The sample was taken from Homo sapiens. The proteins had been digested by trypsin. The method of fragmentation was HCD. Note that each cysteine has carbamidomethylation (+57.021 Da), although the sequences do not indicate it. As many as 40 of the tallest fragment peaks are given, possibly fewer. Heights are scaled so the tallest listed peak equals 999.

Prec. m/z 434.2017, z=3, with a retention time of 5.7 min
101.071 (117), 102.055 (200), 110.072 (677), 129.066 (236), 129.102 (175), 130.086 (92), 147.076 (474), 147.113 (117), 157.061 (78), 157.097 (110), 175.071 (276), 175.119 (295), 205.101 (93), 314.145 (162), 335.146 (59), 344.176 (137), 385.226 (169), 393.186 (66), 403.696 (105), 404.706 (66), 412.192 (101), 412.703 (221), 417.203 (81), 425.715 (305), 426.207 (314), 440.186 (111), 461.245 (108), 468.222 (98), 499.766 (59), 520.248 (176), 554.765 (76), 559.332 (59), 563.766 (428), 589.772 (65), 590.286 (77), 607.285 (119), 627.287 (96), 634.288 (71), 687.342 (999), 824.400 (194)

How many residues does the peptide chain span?
12 residues long.

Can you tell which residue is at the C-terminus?
R (arginine).

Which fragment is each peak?
y1+: 175.119
y4+: 461.245
y5+: 590.286
y6+: 687.342
y6++: 344.176
y7+: 824.400
y7++: 412.703
y9++: 520.248
y10++: 563.766
y11++: 607.285
b2+: 175.071
y7-H2O++: 403.696
y8-NH3++: 468.222
y10-H2O++: 554.765
b2-H2O+: 157.061
a2+: 147.076
internal SSQH: 440.186
imm Q: 101.071
imm E: 102.055
imm H: 110.072

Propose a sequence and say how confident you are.
#1 SSSSQHPEQTGR [99%]

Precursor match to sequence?
Error in ppm: +2.2 (calculated m/z 434.2007).

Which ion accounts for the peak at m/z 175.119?
m/z 175.119: y1+, the last residue (R), charge 1+.

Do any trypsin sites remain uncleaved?
No missed sites.

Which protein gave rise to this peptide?
Protein PRRC2B (PRRC2B, Q5JSZ5), residues 924 to 935.